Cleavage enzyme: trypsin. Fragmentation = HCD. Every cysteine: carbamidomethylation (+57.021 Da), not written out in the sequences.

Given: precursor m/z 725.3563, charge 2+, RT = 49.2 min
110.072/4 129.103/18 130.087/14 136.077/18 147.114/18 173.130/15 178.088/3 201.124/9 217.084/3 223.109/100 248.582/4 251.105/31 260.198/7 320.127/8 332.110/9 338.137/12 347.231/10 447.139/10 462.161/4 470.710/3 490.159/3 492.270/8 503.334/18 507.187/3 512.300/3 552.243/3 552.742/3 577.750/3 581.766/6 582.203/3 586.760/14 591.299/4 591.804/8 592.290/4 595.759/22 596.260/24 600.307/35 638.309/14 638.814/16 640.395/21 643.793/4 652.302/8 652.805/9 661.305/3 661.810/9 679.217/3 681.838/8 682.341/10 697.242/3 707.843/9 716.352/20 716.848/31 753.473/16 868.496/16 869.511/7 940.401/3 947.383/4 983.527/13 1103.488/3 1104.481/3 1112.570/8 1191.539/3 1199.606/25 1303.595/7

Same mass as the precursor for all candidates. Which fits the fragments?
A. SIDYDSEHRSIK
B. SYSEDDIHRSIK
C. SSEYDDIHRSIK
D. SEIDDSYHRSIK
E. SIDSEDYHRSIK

Result: B, SYSEDDIHRSIK.

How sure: 99%
Annotated peaks: 147.11 y1 +K, 260.20 y2 +I, 347.23 y3 +S, 503.33 y4 +R, 640.40 y5 +H, 753.47 y6 +I, 868.50 y7 +D, 983.53 y8 +D, 492.27 y8^2, 1112.57 y9 +E, 1199.61 y10 +S, 600.31 y10^2, 681.84 y11^2 +Y, 251.11 b2 +SY, 338.14 b3 +S, 582.20 b5 +ED, 697.24 b6 +D, 947.38 b8 +IH, 1103.49 b9 +R, 552.24 b9^2, 595.76 b10^2 +S, 1303.60 b11 +I, 652.30 b11^2, 129.10 y1-H2O, 130.09 y1-NH3, 591.30 y10-H2O^2, 320.13 b3-H2O, 679.22 b6-H2O, 586.76 b10-H2O^2, 643.79 b11-NH3^2, 223.11 a2, 716.35 prec-H2O^2, 716.85 prec-NH3^2, 173.13 internal SI-CO, 201.12 internal SI, 217.08 internal SE, 332.11 internal SED, 447.14 internal SEDD, 110.07 immonium H, 136.08 immonium Y, 552.74 b9^2+i, 596.26 b10^2+i, 652.81 b11^2+i, 682.34 y11^2+i